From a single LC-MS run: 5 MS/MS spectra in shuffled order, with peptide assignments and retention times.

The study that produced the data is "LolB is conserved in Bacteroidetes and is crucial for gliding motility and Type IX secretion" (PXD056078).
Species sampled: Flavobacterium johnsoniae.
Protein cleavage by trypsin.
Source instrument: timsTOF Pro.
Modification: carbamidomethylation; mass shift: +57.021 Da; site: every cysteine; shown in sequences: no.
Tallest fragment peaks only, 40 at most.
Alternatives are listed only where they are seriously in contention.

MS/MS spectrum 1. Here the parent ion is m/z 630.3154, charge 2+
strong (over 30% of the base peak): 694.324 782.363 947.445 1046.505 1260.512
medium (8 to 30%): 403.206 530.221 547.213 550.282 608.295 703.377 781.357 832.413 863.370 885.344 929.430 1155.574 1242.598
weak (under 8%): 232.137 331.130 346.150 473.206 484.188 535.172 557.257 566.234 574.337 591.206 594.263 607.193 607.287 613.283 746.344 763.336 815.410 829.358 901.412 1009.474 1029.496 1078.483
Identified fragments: b(5) = 557.257, y(5) = 574.337, y(6) = 703.377, y(7) = 832.413, y(8)-H2O = 929.430, y(8) = 947.445, y(9)-NH3 = 1029.496, y(9) = 1046.505
Peptide: NVVDEENITAR 0.99
tR = 21.9 min

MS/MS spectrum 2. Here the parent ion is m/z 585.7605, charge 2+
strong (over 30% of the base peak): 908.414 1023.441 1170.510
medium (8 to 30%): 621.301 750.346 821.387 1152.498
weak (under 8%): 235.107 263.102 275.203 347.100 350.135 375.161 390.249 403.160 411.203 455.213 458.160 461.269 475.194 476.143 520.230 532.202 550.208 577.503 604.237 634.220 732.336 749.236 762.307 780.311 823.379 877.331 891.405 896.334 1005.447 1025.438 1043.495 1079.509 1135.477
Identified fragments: a(2) = 235.107, b(2) = 263.102, y(2) = 275.203, internal CAD = 347.100, b(3) = 350.135, b(4)-H2O = 403.160, y(4) = 461.269, internal CADK = 475.194, internal ECAD = 476.143, b(5)-H2O = 532.202, b(5) = 550.208, y(5) = 621.301, y(6)-H2O = 732.336, y(6) = 750.346, y(7) = 821.387, y(8) = 908.414, y(9) = 1023.441, parent = 1170.510
Peptide: FDSAECADKK 0.99
tR = 8.6 min

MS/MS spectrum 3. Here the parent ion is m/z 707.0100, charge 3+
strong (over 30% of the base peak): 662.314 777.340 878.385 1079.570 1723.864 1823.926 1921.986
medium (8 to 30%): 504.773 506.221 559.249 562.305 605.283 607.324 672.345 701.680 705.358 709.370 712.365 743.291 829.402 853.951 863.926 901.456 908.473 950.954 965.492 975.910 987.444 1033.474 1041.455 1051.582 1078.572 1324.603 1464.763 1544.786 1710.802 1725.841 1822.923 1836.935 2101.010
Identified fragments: y(4) = 506.221, y(5) = 605.283, y(6) = 662.314, y(7) = 777.340, y(8) = 878.385, b(8) = 908.473, y(17)++ = 950.954, b(9) = 965.492, y(9) = 1041.455, b(10) = 1078.572, b(16)-H2O = 1710.802
Peptide: FAALRDYAGLYTDGVDESR 0.99
tR = 38.0 min

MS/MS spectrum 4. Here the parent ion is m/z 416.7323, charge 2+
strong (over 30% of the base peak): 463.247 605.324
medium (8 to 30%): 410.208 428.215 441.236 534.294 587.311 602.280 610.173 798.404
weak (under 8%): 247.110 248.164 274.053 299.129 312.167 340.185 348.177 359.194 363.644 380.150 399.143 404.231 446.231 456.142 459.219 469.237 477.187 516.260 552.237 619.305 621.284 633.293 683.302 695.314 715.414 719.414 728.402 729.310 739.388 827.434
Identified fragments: y(2) = 248.164, y(3)-NH3 = 359.194, y(4)-NH3 = 446.231, y(4) = 463.247, y(5) = 534.294, y(6)-H2O = 587.311, y(6) = 605.324
Peptide: NIAASQTK 0.98
tR = 2.4 min

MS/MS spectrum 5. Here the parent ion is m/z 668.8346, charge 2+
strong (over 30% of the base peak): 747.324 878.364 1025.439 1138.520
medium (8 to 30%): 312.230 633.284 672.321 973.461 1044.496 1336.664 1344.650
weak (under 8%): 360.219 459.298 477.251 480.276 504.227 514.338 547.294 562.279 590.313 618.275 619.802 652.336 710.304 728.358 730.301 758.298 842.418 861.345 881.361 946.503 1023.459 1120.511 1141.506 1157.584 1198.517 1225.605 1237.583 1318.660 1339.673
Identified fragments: b(3) = 312.230, b(4) = 459.298, y(6) = 633.284, y(7)-NH3 = 730.301, y(7) = 747.324, y(8)-NH3 = 861.345, y(8) = 878.364, y(9) = 1025.439, y(10)-H2O = 1120.511, y(10) = 1138.520, y(11) = 1237.583, parent = 1336.664
Peptide: VVLFMNEENGGK 0.99
tR = 34.0 min